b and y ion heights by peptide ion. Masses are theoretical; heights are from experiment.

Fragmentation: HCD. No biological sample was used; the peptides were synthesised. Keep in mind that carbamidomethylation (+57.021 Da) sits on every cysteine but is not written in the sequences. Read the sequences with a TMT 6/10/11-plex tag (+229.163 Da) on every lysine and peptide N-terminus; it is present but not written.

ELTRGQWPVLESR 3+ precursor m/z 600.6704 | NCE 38
175.119 | 29 (y1),
262.151 | 100 (y2),
350.703 | 11 (y6++),
359.213 | 11 (b1),
365.226 | 11 (b4++),
391.194 | 5 (y3),
393.737 | 4 (b5++),
457.766 | 11 (b6++),
472.297 | 10 (b2),
504.278 | 12 (y4),
550.806 | 26 (b7++),
573.345 | 18 (b3),
599.333 | 19 (b8++),
603.346 | 12 (y5),
648.867 | 44 (b9++),
664.857 | 2 (y11++),
700.399 | 58 (y6),
705.409 | 28 (b10++),
721.399 | 10 (y12++),
769.930 | 50 (b11++),
813.446 | 9 (b12++),
886.478 | 9 (y7),
914.526 | 3 (b6),
1014.537 | 2 (y8),
1071.558 | 6 (y9),
1100.605 | 3 (b7)

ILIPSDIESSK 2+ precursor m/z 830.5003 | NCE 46
343.254 | 100 (b1),
376.276 | 10 (y1),
456.338 | 63 (b2),
463.308 | 8 (y2),
550.340 | 12 (y3),
569.422 | 8 (b3),
679.382 | 5 (y4),
792.466 | 4 (y5),
868.534 | 1 (b6),
994.525 | 1 (y7),
1091.578 | 3 (y8)

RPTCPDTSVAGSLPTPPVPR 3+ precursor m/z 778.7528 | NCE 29
175.119 | 5 (y1),
272.172 | 6 (y2),
283.176 | 27 (y5++),
372.705 | 2 (b4++),
382.227 | 8 (y7++),
386.271 | 5 (b1),
421.231 | 1 (b5++),
468.293 | 8 (y4),
478.745 | 46 (b6++),
529.269 | 9 (b7++),
565.346 | 27 (y5),
572.785 | 34 (b8++),
622.319 | 31 (b9++),
657.837 | 30 (b10++),
666.393 | 8 (y6),
686.348 | 25 (b11++),
729.864 | 39 (b12++),
763.446 | 100 (y7),
786.406 | 19 (b13++),
876.530 | 8 (y8),
885.456 | 5 (b15++),
956.482 | 6 (b6),
963.562 | 10 (y9),
1020.584 | 31 (y10),
1080.570 | 2 (b19++),
1091.621 | 35 (y11),
1144.562 | 9 (b8),
1190.689 | 5 (y12),
1243.630 | 4 (b9),
1277.721 | 4 (y13),
1314.667 | 2 (b10),
1371.689 | 2 (b11),
1378.769 | 10 (y14),
1458.721 | 6 (b12),
1571.805 | 6 (b13)

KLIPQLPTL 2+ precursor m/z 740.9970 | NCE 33
233.150 | 10 (y2),
330.202 | 58 (y3),
443.286 | 10 (y4),
455.828 | 3 (b4++),
519.857 | 77 (b5++),
576.399 | 100 (b6++),
587.428 | 6 (b1),
624.926 | 3 (b7++),
668.398 | 11 (y6),
675.450 | 13 (b8++),
700.512 | 12 (b2),
813.596 | 44 (b3),
1038.708 | 17 (b5),
1151.792 | 29 (b6)

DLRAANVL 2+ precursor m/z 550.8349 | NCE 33
132.102 | 11 (y1),
231.170 | 21 (y2),
343.213 | 12 (b4++),
345.197 | 89 (b1),
378.740 | 12 (y7++),
435.753 | 100 (b6++),
458.281 | 5 (b2),
485.288 | 94 (b7++),
614.382 | 2 (b3),
643.389 | 5 (y6),
756.473 | 54 (y7),
870.500 | 5 (b6),
969.568 | 2 (b7)

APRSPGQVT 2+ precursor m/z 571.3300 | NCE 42
120.066 | 23 (y1),
219.134 | 8 (y2),
301.207 | 63 (b1),
321.200 | 12 (b4++),
398.237 | 23 (b6++),
462.267 | 100 (b7++),
501.267 | 23 (y5),
511.801 | 12 (b8++),
588.299 | 8 (y6),
795.467 | 21 (b6),
841.453 | 53 (y8),
923.526 | 52 (b7)